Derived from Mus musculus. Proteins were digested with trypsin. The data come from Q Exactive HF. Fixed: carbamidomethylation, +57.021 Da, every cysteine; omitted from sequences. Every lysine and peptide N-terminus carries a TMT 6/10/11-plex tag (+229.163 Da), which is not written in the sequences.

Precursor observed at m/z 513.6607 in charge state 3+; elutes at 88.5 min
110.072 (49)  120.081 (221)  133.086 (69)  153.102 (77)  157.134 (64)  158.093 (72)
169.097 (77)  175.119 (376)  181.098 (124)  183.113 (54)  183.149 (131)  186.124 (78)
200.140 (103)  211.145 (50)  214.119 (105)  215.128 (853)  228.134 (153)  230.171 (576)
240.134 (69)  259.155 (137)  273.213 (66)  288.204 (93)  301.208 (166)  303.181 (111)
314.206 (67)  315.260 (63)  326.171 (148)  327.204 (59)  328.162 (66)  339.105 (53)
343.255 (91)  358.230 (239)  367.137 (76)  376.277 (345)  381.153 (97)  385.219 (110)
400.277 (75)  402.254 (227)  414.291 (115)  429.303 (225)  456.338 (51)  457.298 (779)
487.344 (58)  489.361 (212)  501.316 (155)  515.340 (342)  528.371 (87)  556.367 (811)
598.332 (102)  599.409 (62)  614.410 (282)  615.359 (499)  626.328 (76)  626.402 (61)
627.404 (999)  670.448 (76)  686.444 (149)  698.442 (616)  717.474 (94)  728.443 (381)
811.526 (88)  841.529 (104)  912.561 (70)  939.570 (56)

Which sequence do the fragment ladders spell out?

Precursor: m/z 513.6607; charge: 3+; neutral mass: 1537.960 Da.

For the y series, read from the C-terminus and start from water plus a proton (19.018):
y1 175.119: +156.101 = R
y2 288.204: +113.085 = L/I
y4 501.316: +213.112 = maybe G + R, or N + V; order not shown
y5 615.359: +114.043 = N
y6 728.443: +113.084 = L/I
y7 841.529: +113.086 = L/I
y8 912.561: +71.032 = A
Beyond the last y ion, up to the whole peptide (MH+): 626.41 = an open gap

b ions in order from the N-terminus, measured from a proton (1.007):
b1 301.208: +300.201 = A with the terminal +229.16
b2 358.230: +57.022 = G
b3 457.298: +99.068 = V
b4 556.367: +99.069 = V
b5 627.404: +71.037 = A
b6 698.442: +71.038 = A
b7 811.526: +113.084 = L/I

What the steps support is AGVVAALLN<gap 213.112>LR; they leave the rest open. L stands for leucine or isoleucine, which have the same mass.

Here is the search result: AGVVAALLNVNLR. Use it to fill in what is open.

213.112 = VN (calculated 213.111)
Total: 1537.951 Da calculated, 1537.960 Da from the precursor.

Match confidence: 0.99
What each peak is:
  158.093 y1-NH3
  175.119 y1
  186.124 internal-NV-CO
  200.140 internal-LN-CO
  214.119 internal-NV
  228.134 internal-LN
  230.171 tag ion
  273.213 a1
  288.204 y2
  301.208 b1
  327.204 internal-LNV
  328.162 internal-NVN
  358.230 b2
  385.219 y3-NH3
  429.303 a3
  457.298 b3
  501.316 y4
  528.371 a4
  556.367 b4
  598.332 y5-NH3
  599.409 a5
  615.359 y5
  627.404 b5
  670.448 a6
  698.442 b6
  728.443 y6
  811.526 b7
  841.529 y7
  912.561 y8